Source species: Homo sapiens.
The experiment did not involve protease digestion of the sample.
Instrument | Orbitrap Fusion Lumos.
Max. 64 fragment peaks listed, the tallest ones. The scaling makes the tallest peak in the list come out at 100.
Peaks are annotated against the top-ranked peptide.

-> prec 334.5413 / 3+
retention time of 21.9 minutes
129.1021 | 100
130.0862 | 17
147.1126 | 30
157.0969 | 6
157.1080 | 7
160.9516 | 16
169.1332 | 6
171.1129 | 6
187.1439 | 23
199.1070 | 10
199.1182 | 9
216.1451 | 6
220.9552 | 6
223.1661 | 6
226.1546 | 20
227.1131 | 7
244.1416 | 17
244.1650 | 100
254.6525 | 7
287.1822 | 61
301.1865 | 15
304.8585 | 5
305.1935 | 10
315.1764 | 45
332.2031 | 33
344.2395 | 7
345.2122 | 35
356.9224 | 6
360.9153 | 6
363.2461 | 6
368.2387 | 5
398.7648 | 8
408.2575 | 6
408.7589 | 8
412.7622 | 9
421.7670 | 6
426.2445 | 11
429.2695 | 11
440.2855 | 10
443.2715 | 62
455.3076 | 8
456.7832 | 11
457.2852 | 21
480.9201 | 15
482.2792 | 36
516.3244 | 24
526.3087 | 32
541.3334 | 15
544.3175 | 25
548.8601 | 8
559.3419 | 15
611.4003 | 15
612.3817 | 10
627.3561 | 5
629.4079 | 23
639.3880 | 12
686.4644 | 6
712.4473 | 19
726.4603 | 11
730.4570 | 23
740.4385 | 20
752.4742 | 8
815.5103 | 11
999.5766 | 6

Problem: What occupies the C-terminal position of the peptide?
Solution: Lysine, i.e. K.

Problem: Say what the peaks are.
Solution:
mz,ion
129.1021,y1-H2O
130.0862,y1-NH3
147.1126,y1
171.1129,int TP-CO
199.1070,int TP
216.1451,a2
226.1546,y2-H2O
227.1131,b2-NH3
244.1416,b2
244.1650,y2
287.1822,a3
301.1865,int AKT
315.1764,b3
345.2122,y3
426.2445,b4-NH3
440.2855,y4-H2O
443.2715,b4
516.3244,a5
526.3087,b5-H2O
541.3334,y5-H2O
544.3175,b5
559.3419,y5
639.3880,b6-H2O
740.4385,b7-H2O

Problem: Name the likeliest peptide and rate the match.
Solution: RSAKTLTPK 0.99

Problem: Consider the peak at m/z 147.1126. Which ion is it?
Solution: Assignment for m/z 147.1126: y1, i.e. the last residue (K), charge 1+.

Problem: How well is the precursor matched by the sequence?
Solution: The expected m/z is 334.5416, making the error -0.9 ppm.

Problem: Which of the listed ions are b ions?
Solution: b2, b3, b4 and b5.